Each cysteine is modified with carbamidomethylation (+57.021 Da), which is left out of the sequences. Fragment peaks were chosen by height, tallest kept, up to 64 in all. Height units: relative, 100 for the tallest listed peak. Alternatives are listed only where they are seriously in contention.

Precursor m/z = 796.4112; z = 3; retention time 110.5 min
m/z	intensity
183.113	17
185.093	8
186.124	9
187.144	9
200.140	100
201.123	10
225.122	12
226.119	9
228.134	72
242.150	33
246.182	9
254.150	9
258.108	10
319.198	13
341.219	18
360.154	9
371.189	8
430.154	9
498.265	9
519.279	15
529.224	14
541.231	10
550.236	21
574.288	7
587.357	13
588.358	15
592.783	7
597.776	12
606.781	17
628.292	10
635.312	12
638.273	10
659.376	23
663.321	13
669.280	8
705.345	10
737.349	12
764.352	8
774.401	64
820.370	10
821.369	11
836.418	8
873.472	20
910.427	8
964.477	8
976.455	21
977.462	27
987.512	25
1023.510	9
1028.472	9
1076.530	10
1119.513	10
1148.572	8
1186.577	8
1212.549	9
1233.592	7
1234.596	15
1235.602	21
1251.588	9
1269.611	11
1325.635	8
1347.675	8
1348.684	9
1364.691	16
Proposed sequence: LQESEVHSIYTLNVN(deam)GQEVVK (confidence 99%)
PTMs: deamidation on N15; Cleavages seen: 10 of 20; From protein: Vitellogenin-3 (vit-3, Q9N4J2); Protein positions: 247-267; Measured neutral mass: 2386.212 Da; Order not fixed by the main ion series: L1-Q2, S4-S8, T11-L12, G16-V19, V20-K21
Fragment matches: y7 (774.401), b2 (242.150), y9 (987.512), y6 (659.376), y8 (873.472), b11-18^2+ (635.312), b2-17 (225.122), b11-18 (1269.611), b9 (1023.510), int N(deam)GQE (430.154), y2 (246.182), y12-17 isotope (1348.684), y12-17 (1347.675), b8 (910.427), b10 (1186.577), b3 (371.189)

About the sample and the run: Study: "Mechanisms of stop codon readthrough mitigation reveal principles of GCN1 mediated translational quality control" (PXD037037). Species in the dataset: Caenorhabditis elegans and Homo sapiens. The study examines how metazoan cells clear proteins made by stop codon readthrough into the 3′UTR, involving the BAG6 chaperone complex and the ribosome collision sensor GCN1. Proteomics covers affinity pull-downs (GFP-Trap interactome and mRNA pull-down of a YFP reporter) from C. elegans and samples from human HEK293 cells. The sample was digested using trypsin. MS instrument: Q Exactive HF | fragmentation: HCD.